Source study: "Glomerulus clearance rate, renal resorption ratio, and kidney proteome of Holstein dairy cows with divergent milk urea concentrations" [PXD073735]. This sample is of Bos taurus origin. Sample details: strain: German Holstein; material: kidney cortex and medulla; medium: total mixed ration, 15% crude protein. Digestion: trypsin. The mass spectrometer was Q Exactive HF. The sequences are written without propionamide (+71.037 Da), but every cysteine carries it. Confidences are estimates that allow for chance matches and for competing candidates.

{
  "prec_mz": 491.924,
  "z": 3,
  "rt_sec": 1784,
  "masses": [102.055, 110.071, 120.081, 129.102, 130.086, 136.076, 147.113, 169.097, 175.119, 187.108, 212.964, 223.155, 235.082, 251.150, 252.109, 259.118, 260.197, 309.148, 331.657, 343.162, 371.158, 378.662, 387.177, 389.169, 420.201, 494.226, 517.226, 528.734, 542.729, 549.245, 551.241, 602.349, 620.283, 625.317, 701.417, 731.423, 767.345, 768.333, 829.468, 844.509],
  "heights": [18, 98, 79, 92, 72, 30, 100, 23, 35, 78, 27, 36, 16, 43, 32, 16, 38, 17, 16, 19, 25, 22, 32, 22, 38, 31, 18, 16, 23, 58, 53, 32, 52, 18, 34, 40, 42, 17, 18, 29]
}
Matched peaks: 147.113 = y1 +K, 260.197 = y2 +I, 602.349 = y5 +DNI, 701.417 = y6 +V, 829.468 = y7 +Q, 252.109 = b2 +NH, 389.169 = b3 +H, 517.226 = b4 +Q, 259.118 = b4 2+, 387.177 = b6 2+ +QQ, 494.226 = b8 2+ +VD, 551.241 = b9 2+ +N, 129.102 = y1-H2O, 130.086 = y1-NH3, 235.082 = b2-NH3, 371.158 = b3-H2O, 378.662 = b6-NH3 2+, 542.729 = b9-NH3 2+, 343.162 = int(QVD), 110.071 = imm(H)
Match: NHHQQQVDNIIK - 0.99
Modifications: none
Calculated monoisotopic mass: 1472.7484 Da
Bonds covered: 10 of 11
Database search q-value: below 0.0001
From protein: Golgin A4 (GOLGA4, A0A3Q1N365)
Position in protein: 778-789
Species: Bos taurus
Residues whose order the peaks leave open: N1-H2